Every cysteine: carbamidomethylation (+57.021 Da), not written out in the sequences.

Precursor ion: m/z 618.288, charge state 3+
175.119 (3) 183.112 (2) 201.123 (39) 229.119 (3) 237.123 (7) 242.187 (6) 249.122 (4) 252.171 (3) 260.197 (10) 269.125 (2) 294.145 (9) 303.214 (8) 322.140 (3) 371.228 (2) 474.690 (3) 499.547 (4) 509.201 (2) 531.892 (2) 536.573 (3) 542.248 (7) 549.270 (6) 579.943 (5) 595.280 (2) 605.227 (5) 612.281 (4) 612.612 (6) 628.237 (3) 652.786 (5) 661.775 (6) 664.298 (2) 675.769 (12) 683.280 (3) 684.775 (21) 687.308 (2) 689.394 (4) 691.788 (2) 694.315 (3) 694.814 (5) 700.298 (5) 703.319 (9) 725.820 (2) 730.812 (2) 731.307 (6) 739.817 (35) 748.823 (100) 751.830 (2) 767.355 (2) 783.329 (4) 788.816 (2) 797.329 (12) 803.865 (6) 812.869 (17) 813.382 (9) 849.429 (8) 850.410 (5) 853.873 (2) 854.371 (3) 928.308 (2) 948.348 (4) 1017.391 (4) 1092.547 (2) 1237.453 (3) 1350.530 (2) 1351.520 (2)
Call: DLKPGNLAVNEDCELK with a potassium ion in place of a proton (+37.956 Da) (unlocalised) (0.40)
Neutral mass: 1851.842 Da
Annotation: y13^2 (748.823); a2 (201.123); y13-H2O^2 (739.817); y14^2 (812.869); b14^2 (797.329); y2 (260.197); y14^3 (542.248); y2-H2O (242.187); parent-NH3^3 (612.612); y4 (549.270); y14-H2O^2 (803.865); y15^3 (579.943); y12^2 (700.298); b12^2 (652.786); parent-H2O^3 (612.281); b15^2 iso1 (854.371); b2 (229.119); y3-H2O (371.228); b15^2 (853.873); internal PGN (269.125); b14-NH3^2 (788.816); y5 (664.298); y12-NH3^2 (691.788); y7-NH3 (928.308); b11^2 (595.280)

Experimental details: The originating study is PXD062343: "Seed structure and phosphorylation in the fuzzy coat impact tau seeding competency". Biological source: Homo sapiens. Recorded for this sample: treatment: SAPK4 (MAPK13) kinase. Proteins were digested with trypsin. Measured on Orbitrap Exploris 480 (HCD).